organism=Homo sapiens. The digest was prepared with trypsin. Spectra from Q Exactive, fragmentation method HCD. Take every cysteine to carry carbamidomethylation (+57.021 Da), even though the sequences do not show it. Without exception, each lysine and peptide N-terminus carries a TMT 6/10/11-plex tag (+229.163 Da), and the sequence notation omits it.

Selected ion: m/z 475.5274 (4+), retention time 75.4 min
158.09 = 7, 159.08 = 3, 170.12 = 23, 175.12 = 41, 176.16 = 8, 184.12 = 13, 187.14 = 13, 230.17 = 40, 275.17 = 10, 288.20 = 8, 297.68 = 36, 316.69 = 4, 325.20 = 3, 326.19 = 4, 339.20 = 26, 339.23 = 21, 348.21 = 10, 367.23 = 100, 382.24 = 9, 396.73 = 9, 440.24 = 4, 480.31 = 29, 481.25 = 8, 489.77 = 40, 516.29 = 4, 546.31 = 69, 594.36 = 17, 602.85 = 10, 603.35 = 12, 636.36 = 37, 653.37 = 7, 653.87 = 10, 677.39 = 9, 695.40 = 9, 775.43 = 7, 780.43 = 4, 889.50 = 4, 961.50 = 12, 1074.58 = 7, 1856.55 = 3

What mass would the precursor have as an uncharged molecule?
1898.080 Da, found by subtracting 1.00728 from the m/z and multiplying the difference by 4.

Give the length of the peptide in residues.
Peptide length = 14 residues.

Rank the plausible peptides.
{"HLNTLLGERPVQHR": "99%"}

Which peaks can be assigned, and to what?
b1 at 367.23, y9(2+) at 546.31, y1 at 175.12, y8(2+) at 489.77, intact tag at 230.17, y5 at 636.36, b3(2+) at 297.68, b2 at 480.31, b4-18(2+) at 339.20, a1 at 339.23, b3 at 594.36, b1(2+) at 184.12, y10(2+) isotope at 603.35, y8-17 at 961.50, y10(2+) at 602.85, b4(2+) at 348.21, y11(2+) isotope at 653.87, b4 at 695.40, y6(2+) at 396.73, b4-18 at 677.39, y8-17(2+) at 481.25, y9-17 at 1074.58, y1-17 at 158.09, y11(2+) at 653.37, y6-17 at 775.43, y3 at 440.24

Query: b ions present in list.
b1, b2, b3 and b4.

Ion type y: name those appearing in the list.
y1, y3, y5, y6, y8, y9, y10 and y11.

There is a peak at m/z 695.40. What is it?
m/z 695.40 represents b4, namely the first 4 residues (HLNT), charge 1+.

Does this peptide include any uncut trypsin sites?
No.